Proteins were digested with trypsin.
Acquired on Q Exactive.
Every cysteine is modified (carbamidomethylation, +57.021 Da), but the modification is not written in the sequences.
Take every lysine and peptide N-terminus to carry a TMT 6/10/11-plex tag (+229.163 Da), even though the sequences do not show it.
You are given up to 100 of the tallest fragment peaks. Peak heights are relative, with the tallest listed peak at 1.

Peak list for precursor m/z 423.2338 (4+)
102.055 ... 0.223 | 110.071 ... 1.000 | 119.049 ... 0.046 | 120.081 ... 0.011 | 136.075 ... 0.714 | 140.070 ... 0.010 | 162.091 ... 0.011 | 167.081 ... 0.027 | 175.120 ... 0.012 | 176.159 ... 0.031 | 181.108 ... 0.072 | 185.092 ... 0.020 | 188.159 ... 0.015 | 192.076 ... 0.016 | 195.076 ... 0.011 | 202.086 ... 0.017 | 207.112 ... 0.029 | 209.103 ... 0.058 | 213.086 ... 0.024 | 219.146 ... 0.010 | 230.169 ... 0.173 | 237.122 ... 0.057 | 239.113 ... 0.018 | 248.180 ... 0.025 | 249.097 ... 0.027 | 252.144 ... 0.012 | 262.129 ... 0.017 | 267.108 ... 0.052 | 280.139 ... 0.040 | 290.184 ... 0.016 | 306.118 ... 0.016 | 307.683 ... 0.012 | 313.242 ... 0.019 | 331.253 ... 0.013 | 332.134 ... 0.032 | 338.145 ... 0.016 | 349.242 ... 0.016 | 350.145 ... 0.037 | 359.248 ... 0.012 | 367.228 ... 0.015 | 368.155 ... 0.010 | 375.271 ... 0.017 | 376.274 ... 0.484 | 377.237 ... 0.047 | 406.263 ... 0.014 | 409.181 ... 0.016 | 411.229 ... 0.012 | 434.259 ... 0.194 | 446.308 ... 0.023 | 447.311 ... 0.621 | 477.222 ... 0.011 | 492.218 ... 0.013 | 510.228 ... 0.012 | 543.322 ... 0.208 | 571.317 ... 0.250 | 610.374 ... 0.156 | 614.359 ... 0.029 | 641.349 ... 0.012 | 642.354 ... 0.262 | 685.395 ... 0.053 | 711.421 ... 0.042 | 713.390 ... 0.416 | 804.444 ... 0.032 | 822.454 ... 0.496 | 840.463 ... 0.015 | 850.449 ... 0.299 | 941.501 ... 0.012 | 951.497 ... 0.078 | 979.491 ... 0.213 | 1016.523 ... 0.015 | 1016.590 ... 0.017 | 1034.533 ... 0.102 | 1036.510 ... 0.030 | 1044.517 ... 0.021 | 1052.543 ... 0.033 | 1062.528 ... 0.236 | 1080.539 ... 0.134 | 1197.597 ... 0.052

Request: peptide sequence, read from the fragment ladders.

Neutral precursor mass: 1688.906 Da, from m/z 423.2338 at charge 4+.

y series, C-terminal residue first, counted from water plus a proton (19.018):
y1 376.274: +357.256 = K(+229.16)
y2 447.311: +71.037 = A
y3 610.374: +163.063 = Y
y4 711.421: +101.047 = T
y5 840.463: +129.042 = E
The gap from the last y ion to the whole peptide (MH+) is 849.45, which corresponds to an open gap

b ions in order from the N-terminus, measured from a proton (1.007):
b1 377.237: +376.230 = F with the terminal +229.16
b2 434.259: +57.022 = G
b3 571.317: +137.058 = H
b4 642.354: +71.037 = A
b5 713.390: +71.036 = A
b6 850.449: +137.059 = H
b7 979.491: +129.042 = E
b8 1080.539: +101.048 = T
The gap from the last b ion to the whole peptide (MH+, less water) is 591.36, which corresponds to an open gap

FGHAAHETYAK is the matched peptide, and its calculated mass is 1688.904 Da.

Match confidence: firm
Identified fragments: immonium E = 102.06; immonium H = 110.07; immonium F = 120.08; immonium Y = 136.08; int. HA-CO = 181.11; int. HA = 209.10; tag ion = 230.17; int. HE-CO = 239.11; int. HE-H2O = 249.10; int. HE = 267.11; int. HAA = 280.14; int. AHE = 338.15; a1 = 349.24; int. HET-H2O = 350.15; y1-NH3 = 359.25; int. HET = 368.16; y1 = 376.27; b1 = 377.24; a2 = 406.26; int. AAHE = 409.18; b2 = 434.26; y2 = 447.31; a3 = 543.32; b3 = 571.32; y3 = 610.37; a4 = 614.36; b4 = 642.35; a5 = 685.40; y4 = 711.42; b5 = 713.39; y5-H2O = 822.45; y5 = 840.46; b6 = 850.45; a7 = 951.50; b7 = 979.49; a8 = 1052.54; b8-H2O = 1062.53; b8 = 1080.54